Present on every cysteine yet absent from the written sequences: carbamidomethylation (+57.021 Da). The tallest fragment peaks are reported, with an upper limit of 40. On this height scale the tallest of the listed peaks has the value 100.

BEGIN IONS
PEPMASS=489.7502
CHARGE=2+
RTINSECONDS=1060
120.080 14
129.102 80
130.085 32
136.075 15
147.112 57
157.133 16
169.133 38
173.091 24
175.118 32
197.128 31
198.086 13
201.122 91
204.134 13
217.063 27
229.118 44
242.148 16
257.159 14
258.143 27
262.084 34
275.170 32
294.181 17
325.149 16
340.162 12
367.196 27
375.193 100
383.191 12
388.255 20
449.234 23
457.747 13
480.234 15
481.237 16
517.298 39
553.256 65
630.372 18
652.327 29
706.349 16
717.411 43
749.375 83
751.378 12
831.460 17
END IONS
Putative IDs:
- M[+15.9949]NSIEIQK | 99%
Modified residues: oxidation on M1 | Theoretical neutral mass: 977.4852 Da | Backbone bonds with an ion: 7 of 7 | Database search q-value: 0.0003 | Precursor neutral mass: 977.486 Da | Order taken from the database: none
Identified fragments: 129.102 [y1-H2O], 147.112 [y1], 717.411 [y6], 517.298 [y4], 262.084 [b2], 275.170 [y2], 130.085 [y1-NH3], 258.143 [y2-NH3], 388.255 [y3], 630.372 [y5], 831.460 [y7], 481.237 [precursor-NH3(2+)], 257.159 [y2-H2O], 457.747 [precursor-CH4SO(2+)], 198.086 [b2-CH4SO]

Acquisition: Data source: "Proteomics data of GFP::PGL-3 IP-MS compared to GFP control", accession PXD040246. The sample under study is from Caenorhabditis elegans. Conditions of this sample: material: embryos; treatment: heat stress (26 °C); extract: GFP-Trap immunoprecipitation. Proteolytic enzyme: trypsin. The spectra come from Orbitrap Exploris 480, and fragmentation was by HCD.